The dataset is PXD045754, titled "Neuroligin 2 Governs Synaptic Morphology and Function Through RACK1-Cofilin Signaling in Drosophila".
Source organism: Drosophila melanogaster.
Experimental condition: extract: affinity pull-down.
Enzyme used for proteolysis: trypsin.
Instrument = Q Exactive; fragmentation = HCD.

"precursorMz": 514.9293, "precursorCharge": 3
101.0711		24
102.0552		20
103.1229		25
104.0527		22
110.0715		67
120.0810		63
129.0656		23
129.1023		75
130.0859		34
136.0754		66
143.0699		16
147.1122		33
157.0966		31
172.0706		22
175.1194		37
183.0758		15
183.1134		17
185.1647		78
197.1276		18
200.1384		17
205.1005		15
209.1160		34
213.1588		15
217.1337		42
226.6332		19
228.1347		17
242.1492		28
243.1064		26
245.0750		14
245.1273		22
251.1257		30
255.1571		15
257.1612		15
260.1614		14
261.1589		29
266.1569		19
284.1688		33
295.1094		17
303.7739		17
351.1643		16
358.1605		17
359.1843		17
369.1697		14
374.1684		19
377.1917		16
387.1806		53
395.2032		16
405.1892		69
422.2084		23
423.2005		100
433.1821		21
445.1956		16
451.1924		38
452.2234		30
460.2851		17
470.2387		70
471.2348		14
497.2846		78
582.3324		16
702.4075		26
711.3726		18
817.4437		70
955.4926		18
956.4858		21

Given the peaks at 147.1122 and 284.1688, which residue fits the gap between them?
Subtraction gives 137.0566, which matches the residue mass of histidine (H) (137.0589).

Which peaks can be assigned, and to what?
a(2)	101.0711
imm(E)	102.0552
imm(M)	104.0527
imm(H)	110.0715
imm(F)	120.0810
b(2)	129.0656
y(1)-H2O	129.1023
y(1)-NH3	130.0859
y(1)	147.1122
b(3)	243.1064
y(2)-H2O	266.1569
y(2)	284.1688
internal PFE	374.1684
y(3)-NH3	395.2032
y(5)	582.3324
y(6)	711.3726
y(8)	955.4926

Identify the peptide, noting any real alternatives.
AGNLTMPFEAVQHK, 99%

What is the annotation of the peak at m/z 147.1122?
That's y(1) at m/z 147.1122, in other words the last residue (K), charge 1+.